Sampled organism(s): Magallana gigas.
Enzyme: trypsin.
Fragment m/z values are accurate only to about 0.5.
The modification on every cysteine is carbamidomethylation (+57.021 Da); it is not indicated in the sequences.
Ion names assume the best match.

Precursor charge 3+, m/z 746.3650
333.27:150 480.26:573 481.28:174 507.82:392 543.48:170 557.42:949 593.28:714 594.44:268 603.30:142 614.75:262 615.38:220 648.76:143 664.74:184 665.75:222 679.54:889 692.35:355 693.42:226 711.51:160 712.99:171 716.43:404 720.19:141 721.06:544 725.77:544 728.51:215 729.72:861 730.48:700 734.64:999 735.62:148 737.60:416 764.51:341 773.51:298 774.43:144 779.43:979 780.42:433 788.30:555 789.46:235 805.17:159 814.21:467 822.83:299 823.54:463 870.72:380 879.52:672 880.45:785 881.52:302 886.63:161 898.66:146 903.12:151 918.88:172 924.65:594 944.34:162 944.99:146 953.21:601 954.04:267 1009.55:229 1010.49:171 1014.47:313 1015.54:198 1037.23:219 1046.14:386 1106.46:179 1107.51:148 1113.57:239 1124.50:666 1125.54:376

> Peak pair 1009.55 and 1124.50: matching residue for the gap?
The peaks are 114.95 apart, matching aspartate (D) with residue mass 115.03.

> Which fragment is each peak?
779.43: y7 | 557.42: b9++ | 679.54: b11++ | 729.72: b12++ | 880.45: y8 | 593.28: y5 | 879.52: b15++ | 1124.50: y10 | 953.21: b16++ | 480.26: y4 | 788.30: b6 | 725.77: y13++ | 780.42: y7 iso1 | 507.82: b8++ | 1046.14: b18++ | 1125.54: y10 iso1 | 692.35: y6 | 1014.47: b8 | 881.52: y8 iso1 | 822.83: b14++ | 773.51: b13++ | 594.44: y5 iso1 | 614.75: b10++ | 1113.57: b9 | 789.46: b6 iso1 | 1009.55: y9 | 1015.54: b8 iso1 | 481.28: y4 iso1 | 1010.49: y9 iso1 | 333.27: y3 | 603.30: y11-H2O++

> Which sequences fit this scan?
LLHTYCPEVDETSVIFGEK
Chance of being right: 99%

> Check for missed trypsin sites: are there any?
None were missed.

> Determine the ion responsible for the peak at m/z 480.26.
m/z 480.26 is due to y4, that is, the last 4 residues (FGEK), charge 1+.